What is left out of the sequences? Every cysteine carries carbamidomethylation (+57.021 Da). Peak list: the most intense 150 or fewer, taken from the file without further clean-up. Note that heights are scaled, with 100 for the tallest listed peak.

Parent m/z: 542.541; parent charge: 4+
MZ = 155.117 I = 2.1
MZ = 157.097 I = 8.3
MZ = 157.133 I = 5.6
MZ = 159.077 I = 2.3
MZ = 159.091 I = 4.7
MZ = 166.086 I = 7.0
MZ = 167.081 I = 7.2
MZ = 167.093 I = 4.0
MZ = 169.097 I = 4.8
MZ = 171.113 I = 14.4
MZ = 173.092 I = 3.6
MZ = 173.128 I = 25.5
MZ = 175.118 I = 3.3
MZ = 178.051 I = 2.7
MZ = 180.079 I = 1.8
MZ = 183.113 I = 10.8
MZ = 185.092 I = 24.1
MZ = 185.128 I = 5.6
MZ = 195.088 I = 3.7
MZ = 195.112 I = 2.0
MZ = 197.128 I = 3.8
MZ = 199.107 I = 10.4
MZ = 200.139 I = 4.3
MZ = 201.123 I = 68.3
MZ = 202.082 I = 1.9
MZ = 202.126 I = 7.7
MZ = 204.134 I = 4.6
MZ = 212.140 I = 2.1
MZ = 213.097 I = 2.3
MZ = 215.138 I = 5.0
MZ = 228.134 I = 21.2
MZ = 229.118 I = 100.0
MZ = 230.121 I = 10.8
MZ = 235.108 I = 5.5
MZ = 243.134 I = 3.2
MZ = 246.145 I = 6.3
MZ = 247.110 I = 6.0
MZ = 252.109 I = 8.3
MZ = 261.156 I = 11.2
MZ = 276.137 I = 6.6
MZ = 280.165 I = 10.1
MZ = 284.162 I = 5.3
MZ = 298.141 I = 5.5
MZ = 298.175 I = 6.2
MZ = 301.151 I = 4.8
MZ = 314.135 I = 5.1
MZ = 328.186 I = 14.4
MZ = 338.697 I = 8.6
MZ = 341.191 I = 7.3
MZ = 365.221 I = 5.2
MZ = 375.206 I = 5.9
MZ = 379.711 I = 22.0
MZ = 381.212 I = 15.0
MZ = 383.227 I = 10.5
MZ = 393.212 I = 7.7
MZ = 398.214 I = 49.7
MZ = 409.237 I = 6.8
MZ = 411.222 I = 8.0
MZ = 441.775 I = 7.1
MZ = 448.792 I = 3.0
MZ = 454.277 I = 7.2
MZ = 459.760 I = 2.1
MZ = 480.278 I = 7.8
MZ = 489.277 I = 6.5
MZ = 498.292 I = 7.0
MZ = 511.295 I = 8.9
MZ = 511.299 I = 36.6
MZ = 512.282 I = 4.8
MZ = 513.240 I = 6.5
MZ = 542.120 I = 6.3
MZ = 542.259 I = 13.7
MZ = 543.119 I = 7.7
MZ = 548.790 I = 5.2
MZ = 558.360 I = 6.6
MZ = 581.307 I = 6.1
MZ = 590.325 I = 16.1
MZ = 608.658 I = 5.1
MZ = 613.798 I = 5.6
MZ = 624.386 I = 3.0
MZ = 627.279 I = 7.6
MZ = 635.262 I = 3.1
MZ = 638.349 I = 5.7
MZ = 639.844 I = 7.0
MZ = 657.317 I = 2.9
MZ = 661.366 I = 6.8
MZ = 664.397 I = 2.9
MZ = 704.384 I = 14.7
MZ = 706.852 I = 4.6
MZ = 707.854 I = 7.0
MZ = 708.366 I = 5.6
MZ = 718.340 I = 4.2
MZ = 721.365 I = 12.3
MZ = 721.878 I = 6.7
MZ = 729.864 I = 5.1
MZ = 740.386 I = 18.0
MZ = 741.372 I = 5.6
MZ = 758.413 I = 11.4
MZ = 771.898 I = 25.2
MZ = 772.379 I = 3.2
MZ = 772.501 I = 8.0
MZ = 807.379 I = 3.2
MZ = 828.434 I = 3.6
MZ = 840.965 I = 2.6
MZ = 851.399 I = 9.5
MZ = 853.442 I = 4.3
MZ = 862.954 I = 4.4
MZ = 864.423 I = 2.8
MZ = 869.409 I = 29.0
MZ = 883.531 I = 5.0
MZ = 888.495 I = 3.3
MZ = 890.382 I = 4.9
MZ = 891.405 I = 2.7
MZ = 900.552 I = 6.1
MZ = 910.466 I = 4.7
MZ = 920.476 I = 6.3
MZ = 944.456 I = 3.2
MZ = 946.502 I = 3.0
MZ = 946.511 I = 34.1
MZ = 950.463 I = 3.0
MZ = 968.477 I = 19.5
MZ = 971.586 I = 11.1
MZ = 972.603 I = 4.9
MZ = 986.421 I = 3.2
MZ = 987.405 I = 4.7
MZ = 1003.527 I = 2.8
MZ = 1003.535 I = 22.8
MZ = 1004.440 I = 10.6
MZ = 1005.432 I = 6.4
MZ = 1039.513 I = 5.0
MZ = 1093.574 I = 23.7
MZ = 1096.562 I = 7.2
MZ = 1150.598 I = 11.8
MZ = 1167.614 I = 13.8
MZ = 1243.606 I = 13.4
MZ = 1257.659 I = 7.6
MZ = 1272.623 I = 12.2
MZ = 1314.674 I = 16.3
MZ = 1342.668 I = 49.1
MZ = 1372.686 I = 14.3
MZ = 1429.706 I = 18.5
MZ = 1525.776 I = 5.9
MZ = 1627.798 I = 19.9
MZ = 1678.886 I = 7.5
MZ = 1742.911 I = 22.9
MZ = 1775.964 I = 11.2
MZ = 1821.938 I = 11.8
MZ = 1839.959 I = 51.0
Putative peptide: VEVPSITVVM(+15.99)KVELNDHNK [firm, 99%]
Modifications: oxidation on M10
Calculated mass: 2166.1355 Da
Share of listed intensity explained: 46%
Protein match: Conserved repeat domain protein (Fjoh_3952, A5FCV7)
Protein's organism: Flavobacterium johnsoniae
Neutral mass: 2166.135 Da
Termini: one end was not made by the enzyme
Order not fixed by the main ion series: V1-E2, T7-V8, E13-L14, N18-K19
Peak labels: internal-PS-CO 157.10 | internal-PS-H2O 167.08 | internal-PS 185.09 | internal-VP 197.13 | internal-LN-CO 200.14 | a2 201.12 | a2 isotope 202.13 | internal-IT 215.14 | internal-LN 228.13 | b2 229.12 | b2 isotope 230.12 | internal-EL 243.13 | internal-VM(+15.99) 247.11 | internal-HN 252.11 | y2 261.16 | internal-M(+15.99)K 276.14 | internal-PSI-H2O 280.17 | internal-VPS 284.16 | internal-PSI 298.18 | b3 328.19 | internal-VM(+15.99)K 375.21 | y3 398.21 | internal-PSITV 498.29 | y4 513.24 | y9^2 548.79 | y10-NH3^2 613.80 | y5 627.28 | y13^2 771.90 | y14^2 828.43 | y7-H2O 851.40 | y15-H2O^2 862.95 | y7 869.41 | y16^2 920.48 | y8-H2O 950.46 | y8 968.48 | y9 1096.56 | y10 1243.61 | y11 1342.67 | y13-NH3 1525.78 | y15 1742.91 | y16-CH4SO 1775.96 | y16-H2O 1821.94 | y16 1839.96

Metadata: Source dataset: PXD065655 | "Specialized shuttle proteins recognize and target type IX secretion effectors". The biological source of the sample is Flavobacterium johnsoniae. Sample conditions: strain: CJ1827 (streptomycin-resistant derivative of ATCC 17061); material: cell lysate; medium: Casitone Yeast Extract (CYE); extract: anti-GFP co-immunoprecipitation after DSSO cross-linking. For digestion, trypsin was used. What were the spectra measured on? Q Exactive Plus. Peaks come from MaxQuant's processed lists, in which most multiply charged fragments are given as 1+.